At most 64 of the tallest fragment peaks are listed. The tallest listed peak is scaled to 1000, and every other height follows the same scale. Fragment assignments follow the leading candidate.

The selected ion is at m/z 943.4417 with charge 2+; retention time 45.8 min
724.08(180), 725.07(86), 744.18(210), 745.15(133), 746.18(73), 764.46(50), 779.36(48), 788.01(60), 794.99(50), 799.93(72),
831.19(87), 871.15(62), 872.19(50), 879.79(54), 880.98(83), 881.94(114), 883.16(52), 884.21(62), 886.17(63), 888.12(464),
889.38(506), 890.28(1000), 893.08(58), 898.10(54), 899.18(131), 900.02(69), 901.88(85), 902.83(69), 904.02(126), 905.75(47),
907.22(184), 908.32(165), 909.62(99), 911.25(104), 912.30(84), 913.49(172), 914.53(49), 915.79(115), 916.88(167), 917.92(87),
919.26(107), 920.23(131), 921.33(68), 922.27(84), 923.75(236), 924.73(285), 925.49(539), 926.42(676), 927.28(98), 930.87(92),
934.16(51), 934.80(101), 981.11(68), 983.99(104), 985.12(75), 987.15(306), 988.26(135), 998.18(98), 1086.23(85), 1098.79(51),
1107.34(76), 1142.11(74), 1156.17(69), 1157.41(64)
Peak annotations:
- 744.18: y6
- 831.19: y7 +S
- 888.12: y8 +G
- 987.15: y9 +V
- 1086.23: y10 +V
- 899.18: b7
- 998.18: b8 +V
- 981.11: b8-NH3
- 900.02: b7 13C
- 988.26: y9 13C
Matches:
* FYSNC(+57.02)QVVGSPEEITR, fairly confident
Modifications: carbamidomethylation on C5; Formula: C81H124N22O28S; Mass error: +0.7 ppm; Bond coverage: 5 of 15; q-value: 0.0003

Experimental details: Proteins were digested with trypsin. Peptide fragmentation: CID. Low-resolution MS/MS; allow 0.5 m/z on fragment masses.